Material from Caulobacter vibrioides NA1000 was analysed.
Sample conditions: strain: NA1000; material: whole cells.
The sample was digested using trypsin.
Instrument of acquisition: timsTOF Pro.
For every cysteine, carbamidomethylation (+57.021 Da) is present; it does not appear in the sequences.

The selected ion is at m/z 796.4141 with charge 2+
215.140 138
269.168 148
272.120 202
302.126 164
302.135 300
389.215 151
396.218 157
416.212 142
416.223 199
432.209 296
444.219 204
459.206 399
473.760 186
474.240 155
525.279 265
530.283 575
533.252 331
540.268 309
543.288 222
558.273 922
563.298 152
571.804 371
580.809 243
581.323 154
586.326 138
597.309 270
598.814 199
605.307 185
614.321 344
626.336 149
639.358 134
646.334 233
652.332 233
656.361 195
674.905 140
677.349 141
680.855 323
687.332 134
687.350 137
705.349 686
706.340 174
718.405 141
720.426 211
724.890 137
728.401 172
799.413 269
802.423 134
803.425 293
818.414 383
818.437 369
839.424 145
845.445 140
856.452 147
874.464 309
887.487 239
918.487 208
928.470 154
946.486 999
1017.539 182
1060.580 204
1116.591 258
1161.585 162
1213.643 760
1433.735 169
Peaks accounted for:
* 432.21 = y5
* 533.25 = y6 +T
* 646.33 = y7 +L
* 887.49 = y9 +LQ
* 215.14 = b2 +TL
* 459.21 = b4 +ED
* 558.27 = b5 +V
* 705.35 = b6 +F
* 818.44 = b7 +L
* 946.49 = b8 +Q
* 1017.54 = y10-NH3
* 1116.59 = y11-NH3
* 540.27 = b5-H2O
* 687.33 = b6-H2O
* 928.47 = b8-H2O
* 1213.64 = b11-H2O
* 530.28 = a5
* 677.35 = a6
* 918.49 = a8
* 302.14 = internal TAE
* 389.22 = internal FLQ
Proposed peptide: TLEDVFLQLTAEAAA
Assignment confidence: 99%
Molecular formula: C71H114N16O25
Calculated monoisotopic mass: 1590.8141 Da
Bond coverage: 8 of 14
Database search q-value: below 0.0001
Protein match: ABC transporter ATP-binding protein (CCNA_00881, A0A0H3C816)
Protein positions: 236-250
Observed mass: 1590.814 Da
Residues the ladder does not order: T1-L2, E3-D4, A11-A15